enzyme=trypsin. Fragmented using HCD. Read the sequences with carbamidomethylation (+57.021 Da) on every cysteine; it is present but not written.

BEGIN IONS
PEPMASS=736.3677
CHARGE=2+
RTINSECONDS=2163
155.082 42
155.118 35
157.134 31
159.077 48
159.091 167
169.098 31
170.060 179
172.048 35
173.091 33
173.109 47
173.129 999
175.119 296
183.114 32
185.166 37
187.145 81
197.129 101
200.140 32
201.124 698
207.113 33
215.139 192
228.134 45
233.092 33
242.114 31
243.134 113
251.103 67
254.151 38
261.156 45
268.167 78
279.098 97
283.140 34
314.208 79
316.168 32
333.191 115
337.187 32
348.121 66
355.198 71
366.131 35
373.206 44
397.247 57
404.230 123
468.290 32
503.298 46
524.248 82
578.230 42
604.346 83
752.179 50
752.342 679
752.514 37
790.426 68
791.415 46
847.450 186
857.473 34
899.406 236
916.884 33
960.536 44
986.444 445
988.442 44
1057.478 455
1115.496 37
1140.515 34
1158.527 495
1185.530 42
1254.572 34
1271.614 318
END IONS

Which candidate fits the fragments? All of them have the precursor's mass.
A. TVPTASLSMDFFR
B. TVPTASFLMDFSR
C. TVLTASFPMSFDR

TVLTASFPMSFDR (C).

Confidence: high
Annotated peaks: a(2) = 173.129 | b(2) = 201.124 | y(6) = 752.342 | y(10) = 1158.527 | y(9) = 1057.478 | y(8) = 986.444 | y(11) = 1271.614 | y(1) = 175.119 | y(7) = 899.406 | internal-LT = 215.139 | internal-LT-18 = 197.129 | y(4) = 524.248 | internal-LT-28 = 187.145 | b(3) = 314.208 | b(4)-18 = 397.247 | internal-AS = 159.077 | internal-LTAS = 373.206 | internal-PMSFD = 578.230 | internal-TA-18 = 155.082 | y(10)-18 = 1140.515 | internal-TA = 173.091 | b(2)-18 = 183.114